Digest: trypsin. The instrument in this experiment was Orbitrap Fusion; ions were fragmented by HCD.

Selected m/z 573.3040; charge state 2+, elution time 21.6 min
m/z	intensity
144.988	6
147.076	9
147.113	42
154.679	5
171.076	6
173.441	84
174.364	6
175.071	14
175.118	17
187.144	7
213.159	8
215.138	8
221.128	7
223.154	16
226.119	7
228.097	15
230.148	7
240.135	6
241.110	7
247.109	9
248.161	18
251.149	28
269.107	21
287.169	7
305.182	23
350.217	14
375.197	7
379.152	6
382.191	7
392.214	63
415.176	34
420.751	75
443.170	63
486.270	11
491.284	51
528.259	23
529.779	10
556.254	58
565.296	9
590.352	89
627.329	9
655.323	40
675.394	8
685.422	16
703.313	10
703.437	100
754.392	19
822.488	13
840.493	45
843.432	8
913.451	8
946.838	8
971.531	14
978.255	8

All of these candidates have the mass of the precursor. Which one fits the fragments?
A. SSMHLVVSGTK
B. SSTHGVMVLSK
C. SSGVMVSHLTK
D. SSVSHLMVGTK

A fits best. Number of matched b and y ions: 16 for A, 5 for B, 6 for C and 7 for D.

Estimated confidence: very high
Peak annotations:
a2+	147.076
y1+	147.113
b2+	175.071
int(LV)	213.159
int(HL-CO)	223.154
y2-H2O+	230.148
int(MH-CO)	241.110
y2+	248.161
int(HL)	251.149
int(MH)	269.107
y3-H2O+	287.169
y3+	305.182
int(HLV)	350.217
int(MHL)	382.191
y4+	392.214
a4+	415.176
y8++	420.751
b4+	443.170
y9++	486.270
y5+	491.284
a5+	528.259
b5+	556.254
y6+	590.352
a6+	627.329
b6+	655.323
y7-H2O+	685.422
y7+	703.437
b7+	754.392
y8-H2O+	822.488
y8+	840.493
y9+	971.531